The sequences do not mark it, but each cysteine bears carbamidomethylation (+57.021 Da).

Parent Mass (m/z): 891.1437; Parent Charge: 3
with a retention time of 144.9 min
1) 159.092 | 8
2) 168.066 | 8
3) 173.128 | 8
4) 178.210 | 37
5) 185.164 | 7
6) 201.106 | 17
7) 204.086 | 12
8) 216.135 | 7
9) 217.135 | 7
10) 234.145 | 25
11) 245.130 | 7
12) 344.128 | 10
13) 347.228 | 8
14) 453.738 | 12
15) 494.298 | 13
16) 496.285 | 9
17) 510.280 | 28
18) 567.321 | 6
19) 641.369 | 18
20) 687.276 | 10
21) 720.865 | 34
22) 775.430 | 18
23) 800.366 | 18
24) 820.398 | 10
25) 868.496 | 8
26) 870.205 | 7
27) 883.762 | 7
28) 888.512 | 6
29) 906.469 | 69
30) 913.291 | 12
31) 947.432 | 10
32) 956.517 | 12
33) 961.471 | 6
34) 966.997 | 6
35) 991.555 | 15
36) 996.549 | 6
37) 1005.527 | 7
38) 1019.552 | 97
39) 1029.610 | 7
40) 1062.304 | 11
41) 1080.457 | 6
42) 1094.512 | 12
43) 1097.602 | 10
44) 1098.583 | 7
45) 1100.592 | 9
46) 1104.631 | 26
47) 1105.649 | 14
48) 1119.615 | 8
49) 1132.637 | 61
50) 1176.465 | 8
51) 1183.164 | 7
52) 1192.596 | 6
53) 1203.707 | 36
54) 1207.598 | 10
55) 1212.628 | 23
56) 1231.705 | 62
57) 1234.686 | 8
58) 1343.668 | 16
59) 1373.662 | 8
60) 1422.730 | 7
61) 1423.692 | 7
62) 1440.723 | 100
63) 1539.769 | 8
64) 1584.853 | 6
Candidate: FNRPFLMIIVPMDTQNIFFISK
Chance of being right: 99%
Close rivals: none in contention
Modified residues: none
Precursor mass error: +1.0 ppm
Intensity explained: 65%
Bonds covered: 14 of 21
Observed mass: 2670.409 Da
Ions assigned:
1) 159.092 | 8 (?)
2) 168.066 | 8 (?)
3) 173.128 | 8 (?)
4) 178.210 | 37 (?)
5) 185.164 | 7 (?)
6) 201.106 | 17 (?)
7) 204.086 | 12 (?)
8) 216.135 | 7 (y2-H2O)
9) 217.135 | 7 (int. PF-CO)
10) 234.145 | 25 (y2)
11) 245.130 | 7 (int. PF)
12) 344.128 | 10 (int. PMD)
13) 347.228 | 8 (y3)
14) 453.738 | 12 (b7^2)
15) 494.298 | 13 (y4)
16) 496.285 | 9 (?)
17) 510.280 | 28 (b8^2)
18) 567.321 | 6 (?)
19) 641.369 | 18 (y5)
20) 687.276 | 10 (int. PMDTQN)
21) 720.865 | 34 (y12^2)
22) 775.430 | 18 (b6)
23) 800.366 | 18 (?)
24) 820.398 | 10 (?)
25) 868.496 | 8 (y7)
26) 870.205 | 7 (?)
27) 883.762 | 7 (?)
28) 888.512 | 6 (?)
29) 906.469 | 69 (b7)
30) 913.291 | 12 (?)
31) 947.432 | 10 (?)
32) 956.517 | 12 (?)
33) 961.471 | 6 (?)
34) 966.997 | 6 (?)
35) 991.555 | 15 (a8)
36) 996.549 | 6 (y8)
37) 1005.527 | 7 (?)
38) 1019.552 | 97 (b8)
39) 1029.610 | 7 (?)
40) 1062.304 | 11 (?)
41) 1080.457 | 6 (?)
42) 1094.512 | 12 (?)
43) 1097.602 | 10 (y9)
44) 1098.583 | 7 (?)
45) 1100.592 | 9 (?)
46) 1104.631 | 26 (?)
47) 1105.649 | 14 (?)
48) 1119.615 | 8 (?)
49) 1132.637 | 61 (b9)
50) 1176.465 | 8 (?)
51) 1183.164 | 7 (?)
52) 1192.596 | 6 (?)
53) 1203.707 | 36 (a10)
54) 1207.598 | 10 (?)
55) 1212.628 | 23 (y10)
56) 1231.705 | 62 (b10)
57) 1234.686 | 8 (?)
58) 1343.668 | 16 (y11)
59) 1373.662 | 8 (?)
60) 1422.730 | 7 (?)
61) 1423.692 | 7 (y12-NH3)
62) 1440.723 | 100 (y12)
63) 1539.769 | 8 (?)
64) 1584.853 | 6 (?)

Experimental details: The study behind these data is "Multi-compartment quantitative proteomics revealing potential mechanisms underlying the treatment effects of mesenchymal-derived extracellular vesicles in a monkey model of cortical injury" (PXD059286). The biological material was derived from Macaca mulatta. Sample details: material: depleted plasma; health: cortical injury of primary motor cortex; time: 14 days after injury (before second infusion). Digestion was done with trypsin. Precursors were fragmented using HCD; instrument: Orbitrap Fusion Lumos.